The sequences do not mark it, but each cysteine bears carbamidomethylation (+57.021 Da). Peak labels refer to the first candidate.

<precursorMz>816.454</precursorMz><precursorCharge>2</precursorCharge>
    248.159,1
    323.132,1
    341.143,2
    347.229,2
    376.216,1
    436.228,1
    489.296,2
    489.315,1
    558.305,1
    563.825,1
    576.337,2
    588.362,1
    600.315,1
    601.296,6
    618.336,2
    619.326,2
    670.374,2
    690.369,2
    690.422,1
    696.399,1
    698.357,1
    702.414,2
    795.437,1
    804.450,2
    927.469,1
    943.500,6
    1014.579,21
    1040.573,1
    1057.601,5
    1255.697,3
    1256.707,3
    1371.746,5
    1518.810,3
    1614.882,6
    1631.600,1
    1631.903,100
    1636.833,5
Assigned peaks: y3 (376.216), y4 (489.296), y5 (576.337), b5-H2O (600.315), b5-NH3 (601.296), b5 (618.336), b12-H2O²⁺ (670.374), b6-NH3 (698.357), y7 (804.450), b8 (943.500), y9 (1014.579), b11 (1256.707), y12 (1371.746), y13 (1518.810), parent (1631.903)
Best match: LFDNKPLDISLTQK
Reliability: firm
Close rivals: none found
Chemical formula: C74H122N18O23
Bond coverage: 8 of 13
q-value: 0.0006
Protein: cytochrome-c oxidase (SAMN05444388_105281, A0A1M5PA30)
Protein positions: 625-638
Species: Flavobacterium johnsoniae
Neutral mass: 1630.893 Da
Order not fixed by the main ion series: D3-K5, P6-L7, T12-K14

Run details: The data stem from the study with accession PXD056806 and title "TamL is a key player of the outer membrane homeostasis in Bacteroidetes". Sample organism: Flavobacterium johnsoniae. The sample: medium: CYE medium. Digestion protease: trypsin. Instrument | timsTOF Pro.